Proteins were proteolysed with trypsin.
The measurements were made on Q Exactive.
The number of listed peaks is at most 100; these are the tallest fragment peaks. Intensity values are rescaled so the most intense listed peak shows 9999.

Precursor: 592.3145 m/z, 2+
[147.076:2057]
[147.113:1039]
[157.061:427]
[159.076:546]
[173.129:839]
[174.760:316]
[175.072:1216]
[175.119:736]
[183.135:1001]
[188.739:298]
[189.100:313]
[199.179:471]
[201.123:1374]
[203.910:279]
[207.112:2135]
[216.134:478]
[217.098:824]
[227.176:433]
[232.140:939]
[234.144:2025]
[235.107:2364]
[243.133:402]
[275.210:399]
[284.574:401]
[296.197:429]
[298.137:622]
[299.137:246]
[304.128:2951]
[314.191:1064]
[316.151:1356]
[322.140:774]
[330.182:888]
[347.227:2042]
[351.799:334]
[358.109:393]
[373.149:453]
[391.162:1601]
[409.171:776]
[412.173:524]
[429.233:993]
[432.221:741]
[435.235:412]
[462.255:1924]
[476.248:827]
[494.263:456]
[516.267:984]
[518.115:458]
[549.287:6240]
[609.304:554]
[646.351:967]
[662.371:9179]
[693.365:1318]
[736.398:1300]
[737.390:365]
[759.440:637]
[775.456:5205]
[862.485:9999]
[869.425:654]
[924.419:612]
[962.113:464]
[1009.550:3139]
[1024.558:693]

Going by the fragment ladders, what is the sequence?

Precursor m/z 592.3145, charge 2+, neutral mass 1182.614 Da.

y series, reading in from the C-terminus, initial value water plus a proton (19.018):
y1 147.113: +128.095 = K
y2 234.144: +87.031 = S
y3 347.227: +113.083 = L/I
y4 462.255: +115.028 = D
y5 549.287: +87.032 = S
y6 662.371: +113.084 = L/I
y7 775.456: +113.085 = L/I
y8 862.485: +87.029 = S
y9 1009.550: +147.065 = F
Going from the last y ion to the whole peptide (MH+): 174.07 = perhaps S + S

b ions in order from the N-terminus, measured from a proton (1.007):
b2 175.072: +174.065 = a gap that could be A + C, or S + S
b3 322.140: +147.068 = F
b4 409.171: +87.031 = S

So far the sequence reads {174.065}FSLLSDLSK, with masses in place of the unread parts. L = Leu or Ile.

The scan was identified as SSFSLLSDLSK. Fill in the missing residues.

- SS: calculated 174.064, observed 174.065
Peptide mass: 1182.613 Da (calculated).

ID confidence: 99%
Marked peaks: y8 = 862.49, y6 = 662.37, y5 = 549.29, y7 = 775.46, y9 = 1009.55, b3-H2O = 304.13, SF internal = 235.11, SF-CO internal = 207.11, a2 = 147.08, y3 = 347.23, y2 = 234.14, y4 = 462.26, b4-H2O = 391.16, SL internal = 201.12, LSD internal = 316.15, b2 = 175.07, y1 = 147.11, LLSD internal = 429.23, SL-CO internal = 173.13, SF-H2O internal = 217.10, b4 = 409.17, b3 = 322.14, LSD-H2O internal = 298.14, y2-H2O = 216.13, LL-CO internal = 199.18, LL internal = 227.18, b2-H2O = 157.06